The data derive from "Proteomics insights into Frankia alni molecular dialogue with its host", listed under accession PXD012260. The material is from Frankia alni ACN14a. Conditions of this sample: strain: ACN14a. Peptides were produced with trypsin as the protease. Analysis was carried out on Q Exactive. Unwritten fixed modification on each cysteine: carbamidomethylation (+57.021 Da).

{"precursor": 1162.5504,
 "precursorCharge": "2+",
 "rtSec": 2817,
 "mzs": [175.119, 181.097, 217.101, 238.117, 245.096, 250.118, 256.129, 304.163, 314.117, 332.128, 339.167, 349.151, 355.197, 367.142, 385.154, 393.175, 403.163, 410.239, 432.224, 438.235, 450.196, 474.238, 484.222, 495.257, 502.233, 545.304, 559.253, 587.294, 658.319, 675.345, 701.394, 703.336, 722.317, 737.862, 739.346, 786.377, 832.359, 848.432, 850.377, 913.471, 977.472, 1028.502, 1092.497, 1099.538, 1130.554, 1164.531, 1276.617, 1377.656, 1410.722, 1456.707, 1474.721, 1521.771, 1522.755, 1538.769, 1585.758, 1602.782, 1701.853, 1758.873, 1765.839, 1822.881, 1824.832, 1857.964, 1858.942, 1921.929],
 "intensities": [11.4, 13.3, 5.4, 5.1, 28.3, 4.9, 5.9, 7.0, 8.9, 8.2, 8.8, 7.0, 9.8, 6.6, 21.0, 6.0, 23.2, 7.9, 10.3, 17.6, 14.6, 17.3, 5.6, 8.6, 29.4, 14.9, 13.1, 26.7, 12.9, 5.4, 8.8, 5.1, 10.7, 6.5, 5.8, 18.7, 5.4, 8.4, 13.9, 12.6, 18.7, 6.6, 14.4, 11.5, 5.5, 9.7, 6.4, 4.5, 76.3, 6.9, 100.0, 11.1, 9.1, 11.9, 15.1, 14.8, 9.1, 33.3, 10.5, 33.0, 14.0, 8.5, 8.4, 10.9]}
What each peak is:
1474.721 → y13
1410.722 → y13-64
1758.873 → y16-64
1822.881 → y16
502.233 → b5
245.096 → b2
403.163 → b4
385.154 → b4-18
786.377 → b8-64
977.472 → y8
438.235 → b5-64
474.238 → a5
1585.758 → y14-17
545.304 → y4
1602.782 → y14
1092.497 → y9
850.377 → b8
181.097 → b2-64
559.253 → b6
658.319 → b7-64
913.471 → y8-64
1099.538 → y10-64
175.119 → y1
1921.929 → y17
722.317 → b7
1765.839 → y15
432.224 → y3
355.197 → PSAV internal
1701.853 → y15-64
314.117 → b3-18
701.394 → y6
339.167 → b4-64
495.257 → b6-64
848.432 → y7
332.128 → b3
349.151 → GYQ internal
304.163 → y2
1456.707 → y13-18
1028.502 → y9-64
737.862 → y13^2
1276.617 → y11
256.129 → PSA internal
484.222 → b5-18
1130.554 → prec-64^2
217.101 → a2
832.359 → b8-18
238.117 → PSA-18 internal
1377.656 → y12
Suggested sequence: M[Oxidation]PSAVGYQPTLADEM[Oxidation]GVLQER
Match probability: 0.99
Could also be: none
Modifications: oxidation on M1 and oxidation on M15
Chemical formula: C98H158N26O35S2
Precursor mass error: +1.6 ppm
Matched intensity: 83%
Bond coverage: 17 of 20
Source protein: ATP synthase subunit beta (atpD, Q0RDB4)
Protein positions: 281-301